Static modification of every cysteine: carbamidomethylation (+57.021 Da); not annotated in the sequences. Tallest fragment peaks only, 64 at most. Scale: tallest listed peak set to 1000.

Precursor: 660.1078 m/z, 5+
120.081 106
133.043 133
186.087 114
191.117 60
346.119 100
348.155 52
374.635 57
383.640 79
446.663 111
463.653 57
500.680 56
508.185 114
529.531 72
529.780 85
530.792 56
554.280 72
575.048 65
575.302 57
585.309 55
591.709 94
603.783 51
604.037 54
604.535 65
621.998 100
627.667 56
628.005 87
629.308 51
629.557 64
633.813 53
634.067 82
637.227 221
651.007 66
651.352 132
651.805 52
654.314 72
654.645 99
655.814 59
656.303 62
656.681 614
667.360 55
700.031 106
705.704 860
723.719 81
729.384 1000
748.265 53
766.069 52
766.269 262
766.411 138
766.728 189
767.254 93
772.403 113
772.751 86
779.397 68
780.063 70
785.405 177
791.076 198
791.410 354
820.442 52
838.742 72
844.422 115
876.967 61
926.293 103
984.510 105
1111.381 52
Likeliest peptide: PYSCEECGQAFSQNSHLLQHQKLHGGQR [99%]
Modified residues: only the fixed ones
Formula: C138H210N46O45S2
Error: +0.8 ppm
Intensity explained: 62%
Bonds covered: 14 of 27
Measured neutral mass: 3295.503 Da
Residues the ladder does not order: P1-S3, G8-Q9, N14-L17, L18-Q19, H20-K22, H24-R28
Marked peaks: y5 554.280, y6 667.360, y9++ 530.792, y11++ 651.352, y15++ 876.967, y16+++ 627.667, y17++ 984.510, y17+++ 656.681, y18+++ 705.704, y19+++ 729.384, y21+++ 791.076, y22+++ 844.422, b3 348.155, b4 508.185, b5 637.227, b6 766.269, b7 926.293, b9 1111.381, b6-H2O 748.265, internal GQ 186.087, internal CGQ 346.119, imm(F) 120.081, imm(C(cam)) 133.043, y16+++ isotope 628.005, y21+++ isotope 791.410

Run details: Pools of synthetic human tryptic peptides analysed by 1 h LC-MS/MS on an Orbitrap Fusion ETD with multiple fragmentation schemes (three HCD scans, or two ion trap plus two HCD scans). Conditions of this sample: run type: standard. Fragmented by HCD. The peptides are synthetic standards.